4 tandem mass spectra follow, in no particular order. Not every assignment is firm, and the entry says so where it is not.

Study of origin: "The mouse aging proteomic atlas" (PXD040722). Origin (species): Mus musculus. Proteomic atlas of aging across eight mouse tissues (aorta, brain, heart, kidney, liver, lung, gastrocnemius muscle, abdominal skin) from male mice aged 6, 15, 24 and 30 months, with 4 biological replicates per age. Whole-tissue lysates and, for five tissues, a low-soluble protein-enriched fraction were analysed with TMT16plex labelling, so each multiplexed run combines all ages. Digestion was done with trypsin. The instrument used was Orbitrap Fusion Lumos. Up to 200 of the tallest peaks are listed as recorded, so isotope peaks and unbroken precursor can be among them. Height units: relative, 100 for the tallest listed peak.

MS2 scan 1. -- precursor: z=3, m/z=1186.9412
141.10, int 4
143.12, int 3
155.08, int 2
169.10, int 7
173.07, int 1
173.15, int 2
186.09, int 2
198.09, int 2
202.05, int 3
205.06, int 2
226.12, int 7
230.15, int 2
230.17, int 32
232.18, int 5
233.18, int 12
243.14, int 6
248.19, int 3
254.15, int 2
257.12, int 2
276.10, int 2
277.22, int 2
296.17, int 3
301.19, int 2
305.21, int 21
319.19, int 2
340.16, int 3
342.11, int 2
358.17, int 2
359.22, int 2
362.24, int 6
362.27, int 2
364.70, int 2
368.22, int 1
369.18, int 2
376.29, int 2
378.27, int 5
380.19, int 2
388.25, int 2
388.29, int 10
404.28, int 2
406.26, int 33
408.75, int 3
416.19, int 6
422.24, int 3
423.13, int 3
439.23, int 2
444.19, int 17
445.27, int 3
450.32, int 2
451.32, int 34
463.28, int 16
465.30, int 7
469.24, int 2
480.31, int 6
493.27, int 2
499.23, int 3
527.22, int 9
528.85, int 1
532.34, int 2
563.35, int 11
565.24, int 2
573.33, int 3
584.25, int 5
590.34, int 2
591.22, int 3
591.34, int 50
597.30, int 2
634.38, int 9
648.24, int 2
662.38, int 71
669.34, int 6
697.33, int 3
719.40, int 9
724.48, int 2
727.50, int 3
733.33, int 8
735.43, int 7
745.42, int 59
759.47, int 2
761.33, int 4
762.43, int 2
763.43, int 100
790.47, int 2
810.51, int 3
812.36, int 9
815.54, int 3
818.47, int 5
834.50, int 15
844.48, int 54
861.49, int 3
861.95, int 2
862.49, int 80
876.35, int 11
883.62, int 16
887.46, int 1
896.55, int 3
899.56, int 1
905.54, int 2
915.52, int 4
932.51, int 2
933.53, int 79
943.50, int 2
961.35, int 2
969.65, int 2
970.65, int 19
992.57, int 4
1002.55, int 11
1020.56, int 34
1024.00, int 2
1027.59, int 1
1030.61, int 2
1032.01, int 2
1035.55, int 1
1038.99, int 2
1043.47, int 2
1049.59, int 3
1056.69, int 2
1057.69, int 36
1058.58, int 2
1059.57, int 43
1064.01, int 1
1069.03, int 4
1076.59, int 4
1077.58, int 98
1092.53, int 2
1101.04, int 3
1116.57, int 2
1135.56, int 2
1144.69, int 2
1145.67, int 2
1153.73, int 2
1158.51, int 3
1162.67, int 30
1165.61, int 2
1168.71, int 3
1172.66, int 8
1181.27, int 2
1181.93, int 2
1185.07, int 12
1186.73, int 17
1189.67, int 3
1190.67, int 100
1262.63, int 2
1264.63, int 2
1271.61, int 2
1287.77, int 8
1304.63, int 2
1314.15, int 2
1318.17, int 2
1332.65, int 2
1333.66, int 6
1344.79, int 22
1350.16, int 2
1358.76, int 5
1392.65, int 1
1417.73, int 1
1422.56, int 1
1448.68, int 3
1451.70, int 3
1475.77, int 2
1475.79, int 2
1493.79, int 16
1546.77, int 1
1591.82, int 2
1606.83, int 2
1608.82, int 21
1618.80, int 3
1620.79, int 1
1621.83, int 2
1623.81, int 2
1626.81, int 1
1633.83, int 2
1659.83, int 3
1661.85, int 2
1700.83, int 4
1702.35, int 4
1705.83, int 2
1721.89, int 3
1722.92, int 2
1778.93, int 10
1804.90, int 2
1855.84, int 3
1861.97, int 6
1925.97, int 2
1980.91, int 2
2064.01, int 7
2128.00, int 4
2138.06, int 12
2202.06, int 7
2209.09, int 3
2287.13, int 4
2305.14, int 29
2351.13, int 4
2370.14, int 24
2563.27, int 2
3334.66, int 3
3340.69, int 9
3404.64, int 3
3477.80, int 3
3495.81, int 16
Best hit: none found
Observed mass: 3557.802 Da

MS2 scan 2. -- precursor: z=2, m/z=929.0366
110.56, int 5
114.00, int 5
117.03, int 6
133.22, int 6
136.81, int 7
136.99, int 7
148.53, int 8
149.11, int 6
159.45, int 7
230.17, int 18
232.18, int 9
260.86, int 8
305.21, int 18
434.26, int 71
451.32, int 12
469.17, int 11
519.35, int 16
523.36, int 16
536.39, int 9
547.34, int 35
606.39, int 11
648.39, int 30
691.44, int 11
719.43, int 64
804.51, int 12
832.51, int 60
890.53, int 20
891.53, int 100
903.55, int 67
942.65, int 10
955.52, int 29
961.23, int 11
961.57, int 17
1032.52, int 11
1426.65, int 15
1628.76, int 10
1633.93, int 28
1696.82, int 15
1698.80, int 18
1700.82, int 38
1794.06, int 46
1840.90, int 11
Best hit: unassigned
Observed mass: 1856.059 Da

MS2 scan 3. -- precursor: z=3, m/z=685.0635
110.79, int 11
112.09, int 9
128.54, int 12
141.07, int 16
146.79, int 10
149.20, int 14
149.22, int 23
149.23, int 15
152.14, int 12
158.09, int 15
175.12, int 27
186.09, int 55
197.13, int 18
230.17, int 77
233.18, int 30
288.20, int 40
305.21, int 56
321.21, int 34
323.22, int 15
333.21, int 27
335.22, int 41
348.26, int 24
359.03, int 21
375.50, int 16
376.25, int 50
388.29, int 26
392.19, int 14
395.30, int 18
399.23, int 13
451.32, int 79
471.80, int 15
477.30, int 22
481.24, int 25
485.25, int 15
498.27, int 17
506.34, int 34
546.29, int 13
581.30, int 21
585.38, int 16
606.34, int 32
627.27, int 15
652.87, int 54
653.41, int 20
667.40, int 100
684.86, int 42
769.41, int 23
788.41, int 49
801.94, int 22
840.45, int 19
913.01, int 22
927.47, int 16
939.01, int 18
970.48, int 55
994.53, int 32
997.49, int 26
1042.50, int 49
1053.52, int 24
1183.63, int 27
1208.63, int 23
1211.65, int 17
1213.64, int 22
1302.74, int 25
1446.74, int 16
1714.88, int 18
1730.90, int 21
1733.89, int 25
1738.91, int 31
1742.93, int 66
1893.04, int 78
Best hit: not identified
Observed mass: 2052.169 Da

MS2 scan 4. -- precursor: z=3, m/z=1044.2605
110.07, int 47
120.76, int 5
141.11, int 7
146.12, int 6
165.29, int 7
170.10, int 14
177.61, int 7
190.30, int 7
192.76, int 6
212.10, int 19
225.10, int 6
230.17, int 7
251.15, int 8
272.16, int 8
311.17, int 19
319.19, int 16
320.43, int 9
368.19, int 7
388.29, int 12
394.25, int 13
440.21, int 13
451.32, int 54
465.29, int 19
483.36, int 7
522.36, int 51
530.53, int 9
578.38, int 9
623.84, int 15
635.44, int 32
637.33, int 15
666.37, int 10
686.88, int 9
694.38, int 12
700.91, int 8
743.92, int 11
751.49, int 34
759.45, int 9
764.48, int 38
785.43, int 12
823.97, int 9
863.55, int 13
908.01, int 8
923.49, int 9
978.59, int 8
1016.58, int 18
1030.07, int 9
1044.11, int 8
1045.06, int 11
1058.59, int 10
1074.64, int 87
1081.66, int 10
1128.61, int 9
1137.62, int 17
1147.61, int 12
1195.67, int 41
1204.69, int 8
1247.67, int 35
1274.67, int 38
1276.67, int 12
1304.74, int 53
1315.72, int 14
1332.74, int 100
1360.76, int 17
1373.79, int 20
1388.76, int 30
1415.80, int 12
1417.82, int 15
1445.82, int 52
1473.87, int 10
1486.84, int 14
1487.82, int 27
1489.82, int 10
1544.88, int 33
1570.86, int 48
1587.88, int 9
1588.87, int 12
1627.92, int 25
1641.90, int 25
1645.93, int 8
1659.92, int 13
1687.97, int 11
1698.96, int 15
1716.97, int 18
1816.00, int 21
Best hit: unidentified
Observed mass: 3129.760 Da